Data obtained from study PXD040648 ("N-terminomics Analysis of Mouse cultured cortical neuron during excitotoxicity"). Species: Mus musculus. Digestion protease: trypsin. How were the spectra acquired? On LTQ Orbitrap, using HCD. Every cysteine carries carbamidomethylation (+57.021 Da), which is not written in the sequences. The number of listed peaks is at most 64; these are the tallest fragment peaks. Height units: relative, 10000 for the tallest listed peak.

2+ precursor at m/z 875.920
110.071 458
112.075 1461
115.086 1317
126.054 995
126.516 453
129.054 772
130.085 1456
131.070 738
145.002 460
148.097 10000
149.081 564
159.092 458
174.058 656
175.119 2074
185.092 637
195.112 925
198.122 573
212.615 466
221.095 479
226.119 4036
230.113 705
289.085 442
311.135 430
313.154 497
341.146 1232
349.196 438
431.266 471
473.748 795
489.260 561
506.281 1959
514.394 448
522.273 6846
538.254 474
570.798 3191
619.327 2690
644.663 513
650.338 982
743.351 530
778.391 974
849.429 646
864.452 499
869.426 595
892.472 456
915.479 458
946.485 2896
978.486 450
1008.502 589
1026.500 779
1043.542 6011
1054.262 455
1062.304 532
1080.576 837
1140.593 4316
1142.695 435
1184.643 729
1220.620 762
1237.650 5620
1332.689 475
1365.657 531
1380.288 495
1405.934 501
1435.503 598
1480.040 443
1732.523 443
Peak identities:
- 175.119: y1 +R
- 506.281: y4 +PPH
- 650.338: y6 +GS
- 778.391: y7 +Q
- 849.429: y8 +A
- 946.485: y9 +P
- 473.748: y9^2
- 1043.542: y10 +P
- 522.273: y10^2
- 1140.593: y11 +P
- 570.798: y11^2
- 1237.650: y12 +P
- 619.327: y12^2
- 174.058: b1 +(+42.01)-M
- 289.085: b2 +D
- 489.260: y4-17
- 1026.500: y10-17
- 1220.620: y12-17
- 185.092: int(SP)
- 195.112: int(PP)
- 198.122: int(PQ-28)
- 226.119: int(PQ)
- 341.146: int(DPQ)
- 110.071: immonium H
Ranked matches:
1. (+42.01)-MDPQPPPPAQGSPPHR (almost certain, 99%)
Modifications: acetylation on the N-terminus
Formula: C76H115N23O23S
Monoisotopic mass: 1749.8257 Da
Backbone bonds with an ion: 11 of 15
Neutral mass: 1749.825 Da